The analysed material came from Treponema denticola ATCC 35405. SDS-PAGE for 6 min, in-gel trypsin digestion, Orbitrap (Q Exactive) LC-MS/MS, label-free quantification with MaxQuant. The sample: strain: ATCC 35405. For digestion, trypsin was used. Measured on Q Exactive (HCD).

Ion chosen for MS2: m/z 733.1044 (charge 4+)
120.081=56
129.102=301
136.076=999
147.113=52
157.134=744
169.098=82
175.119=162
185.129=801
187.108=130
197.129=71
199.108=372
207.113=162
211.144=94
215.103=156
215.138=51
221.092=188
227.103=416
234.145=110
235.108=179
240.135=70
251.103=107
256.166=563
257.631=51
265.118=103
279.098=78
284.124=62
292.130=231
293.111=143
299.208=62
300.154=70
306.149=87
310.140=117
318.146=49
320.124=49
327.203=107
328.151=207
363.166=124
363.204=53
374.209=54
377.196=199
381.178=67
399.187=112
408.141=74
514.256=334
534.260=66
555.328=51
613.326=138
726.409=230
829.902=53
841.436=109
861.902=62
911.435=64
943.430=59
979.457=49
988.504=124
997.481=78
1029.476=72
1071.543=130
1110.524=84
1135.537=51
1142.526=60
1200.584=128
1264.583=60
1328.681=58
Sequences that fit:
  ALAAYGVPETAYSNEKEM[Oxidation]FDLVHAMR (confidence 0.99)
Modifications: oxidation on M18 | Precursor mass error: +3.4 ppm | Intensity explained: 79% | Backbone bonds with an ion: 16 of 25 | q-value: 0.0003 | Species: Treponema denticola | Observed mass: 2928.388 Da | Order not shown by the fragments: A1-L2, Y5-V7, P8-E9, T10-A11, S13-K16, A24-M25
Peak labels: {"175.119": "y1 +R", "377.196": "y3 +AM", "514.256": "y4 +H", "257.631": "y4++", "613.326": "y5 +V", "726.409": "y6 +L", "841.436": "y7 +D", "988.504": "y8 +F", "1135.537": "y9 +M[Oxidation]", "1264.583": "y10 +E", "861.902": "y14++", "943.430": "y15++ +Y", "1029.476": "y17++ +TA", "1142.526": "y19++ +PE", "185.129": "b2 +AL", "256.166": "b3 +A", "327.203": "b4 +A", "1071.543": "y9-CH4SO", "1200.584": "y10-CH4SO", "1328.681": "y11-CH4SO", "829.902": "y14-CH4SO++", "911.435": "y15-CH4SO++", "997.481": "y17-CH4SO++", "1110.524": "y19-CH4SO++", "157.134": "a2", "299.208": "a4", "197.129": "int. VP", "199.108": "int. PE-CO", "207.113": "int. AY-CO", "221.092": "int. YG", "227.103": "int. PE", "235.108": "int. AY", "251.103": "int. YS", "292.130": "int. AYG", "310.140": "int. PET-H2O", "328.151": "int. PET", "363.166": "int. AAYG", "399.187": "int. PETA", "120.081": "immonium F", "136.076": "immonium Y"}